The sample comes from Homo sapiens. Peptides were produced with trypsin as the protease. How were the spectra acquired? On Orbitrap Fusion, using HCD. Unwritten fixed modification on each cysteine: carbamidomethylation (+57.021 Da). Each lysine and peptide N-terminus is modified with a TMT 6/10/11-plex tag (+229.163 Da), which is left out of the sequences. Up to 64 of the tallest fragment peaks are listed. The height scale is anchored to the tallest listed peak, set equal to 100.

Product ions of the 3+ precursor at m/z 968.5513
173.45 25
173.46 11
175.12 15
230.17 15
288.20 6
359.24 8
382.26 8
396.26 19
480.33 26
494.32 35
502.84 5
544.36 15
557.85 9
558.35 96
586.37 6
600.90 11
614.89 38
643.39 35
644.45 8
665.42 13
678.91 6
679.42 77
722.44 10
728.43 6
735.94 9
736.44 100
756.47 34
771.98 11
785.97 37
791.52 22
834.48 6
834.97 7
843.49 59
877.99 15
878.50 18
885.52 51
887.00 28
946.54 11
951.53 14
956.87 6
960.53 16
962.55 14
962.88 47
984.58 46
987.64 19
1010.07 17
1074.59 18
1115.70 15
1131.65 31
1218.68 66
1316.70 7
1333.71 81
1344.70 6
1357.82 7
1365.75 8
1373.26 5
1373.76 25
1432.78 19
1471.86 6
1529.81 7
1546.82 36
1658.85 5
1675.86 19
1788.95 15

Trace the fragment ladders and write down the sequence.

The neutral mass calculated from the precursor m/z 968.5513 and charge 3+ is 2902.632 Da.

y series, C-terminal end first, starting from the mass of water plus a proton (19.018):
y1 175.12: +156.10 = R
y2 288.20: +113.08 = L/I
y3 359.24: +71.04 = A
y5 586.37: +227.13 = a gap that could be A + R, or L/I + N, or Q + V
y6 643.39: +57.02 = G
y7 756.47: +113.08 = L/I
y8 885.52: +129.05 = E
y9 984.58: +99.06 = V
y10 1131.65: +147.07 = F
y11 1218.68: +87.03 = S
y12 1333.71: +115.03 = D
y13 1432.78: +99.07 = V
y14 1546.82: +114.04 = N
y15 1675.86: +129.04 = E
y16 1788.95: +113.09 = L/I
Intact peptide (MH+) less the final y ion: 1114.69 = a gap, left open

b series, N-terminal end first, starting from the mass of a proton (1.007):
b2 644.45: +643.44 = a gap that could be G + K(+229.16), after taking off the terminal +229.16
b3 791.52: +147.07 = F
b5 987.64: +196.12 = a gap that could be P + V
b6 1115.70: +128.06 = Q
b8 1357.82: +242.12 = a gap that could be E + L/I, or N + Q
b9 1471.86: +114.04 = N

These singly charged ions give only part of the sequence: <gap 643.44>F<gap 196.12>QLENVDSFVELG<gap 227.13>ALR. Mass does not tell L from I, so L stands for either.

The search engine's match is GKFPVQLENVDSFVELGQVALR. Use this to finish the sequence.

643.44: [+229.1629]-GK[+229.1629], 643.442 by calculation
196.12: PV, 196.121 by calculation
227.13: QV, 227.127 by calculation
Total: 2902.632 Da calculated, 2902.632 Da from the precursor.

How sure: confident
Ion assignments: 175.12 is y1, 288.20 is y2, 359.24 is y3, 586.37 is y5, 643.39 is y6, 756.47 is y7, 885.52 is y8, 984.58 is y9, 1131.65 is y10, 1218.68 is y11, 1333.71 is y12, 1432.78 is y13, 1546.82 is y14, 1675.86 is y15, 1788.95 is y16, 644.45 is b2, 791.52 is b3, 396.26 is b3++, 987.64 is b5, 494.32 is b5++, 1115.70 is b6, 558.35 is b6++, 614.89 is b7++, 1357.82 is b8, 679.42 is b8++, 1471.86 is b9, 736.44 is b9++, 785.97 is b10++, 843.49 is b11++, 887.00 is b12++, 960.53 is b13++, 1010.07 is b14++, 1074.59 is b15++, 834.48 is b11-H2O++, 834.97 is b11-NH3++, 877.99 is b12-H2O++, 951.53 is b13-H2O++, 962.55 is precursor-H2O+++, 962.88 is precursor-NH3+++, 230.17 is tag ion, 878.50 is b12-H2O++ isotope